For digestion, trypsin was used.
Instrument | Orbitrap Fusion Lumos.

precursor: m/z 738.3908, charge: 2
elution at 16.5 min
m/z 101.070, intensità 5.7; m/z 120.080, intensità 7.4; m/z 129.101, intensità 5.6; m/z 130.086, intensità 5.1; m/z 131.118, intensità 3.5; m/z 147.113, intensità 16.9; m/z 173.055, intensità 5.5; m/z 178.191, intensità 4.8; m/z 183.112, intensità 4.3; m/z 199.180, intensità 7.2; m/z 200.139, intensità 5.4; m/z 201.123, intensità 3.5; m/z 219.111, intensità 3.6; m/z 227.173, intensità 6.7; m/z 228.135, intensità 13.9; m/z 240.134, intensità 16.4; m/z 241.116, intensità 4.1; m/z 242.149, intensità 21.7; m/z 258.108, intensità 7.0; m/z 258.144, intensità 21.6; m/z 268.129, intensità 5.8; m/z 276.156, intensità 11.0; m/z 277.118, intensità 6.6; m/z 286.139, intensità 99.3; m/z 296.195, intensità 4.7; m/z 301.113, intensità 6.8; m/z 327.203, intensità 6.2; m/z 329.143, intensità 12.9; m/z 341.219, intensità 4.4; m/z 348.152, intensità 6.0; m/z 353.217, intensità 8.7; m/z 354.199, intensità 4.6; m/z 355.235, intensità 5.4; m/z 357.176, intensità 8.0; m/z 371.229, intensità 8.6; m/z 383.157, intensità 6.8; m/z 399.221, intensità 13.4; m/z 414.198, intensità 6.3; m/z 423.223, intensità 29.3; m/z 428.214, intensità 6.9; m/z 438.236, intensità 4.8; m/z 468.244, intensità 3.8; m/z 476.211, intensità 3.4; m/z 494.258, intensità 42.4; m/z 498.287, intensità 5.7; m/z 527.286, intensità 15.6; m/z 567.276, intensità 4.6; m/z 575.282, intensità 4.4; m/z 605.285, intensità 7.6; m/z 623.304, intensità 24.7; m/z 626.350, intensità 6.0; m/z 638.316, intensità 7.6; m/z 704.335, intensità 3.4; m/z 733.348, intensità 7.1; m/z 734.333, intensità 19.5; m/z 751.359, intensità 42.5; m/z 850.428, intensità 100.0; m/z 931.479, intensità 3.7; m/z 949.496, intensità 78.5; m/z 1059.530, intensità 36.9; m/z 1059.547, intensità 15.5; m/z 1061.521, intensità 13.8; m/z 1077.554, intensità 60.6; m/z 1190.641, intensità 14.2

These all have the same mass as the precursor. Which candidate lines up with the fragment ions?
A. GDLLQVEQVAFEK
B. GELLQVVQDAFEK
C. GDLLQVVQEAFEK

GDLLQVVQEAFEK, candidate C.

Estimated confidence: almost certain
Assigned peaks: y1 at 147.113, y2 at 276.156, y3 at 423.223, y4 at 494.258, y5 at 623.304, y6 at 751.359, y7 at 850.428, y8 at 949.496, y9 at 1077.554, y10 at 1190.641, b2 at 173.055, b3 at 286.139, b4 at 399.221, b5 at 527.286, b6 at 626.350, y1-H2O at 129.101, y1-NH3 at 130.086, y5-H2O at 605.285, y6-H2O at 733.348, y6-NH3 at 734.333, y8-H2O at 931.479, y9-H2O at 1059.547, b3-H2O at 268.129, a3 at 258.144, a4 at 371.229, int. LL-CO at 199.180, int. QV-CO at 200.139, int. AF at 219.111, int. LL at 227.173, int. QV at 228.135, int. LQ at 242.149, int. QE at 258.108, int. FE at 277.118, int. QVV at 327.203, int. QEA at 329.143, int. LQV at 341.219, int. EAF at 348.152, int. LLQ at 355.235, int. VQE at 357.176, int. VQEA at 428.214, int. QEAF at 476.211, immonium Q at 101.070, immonium F at 120.080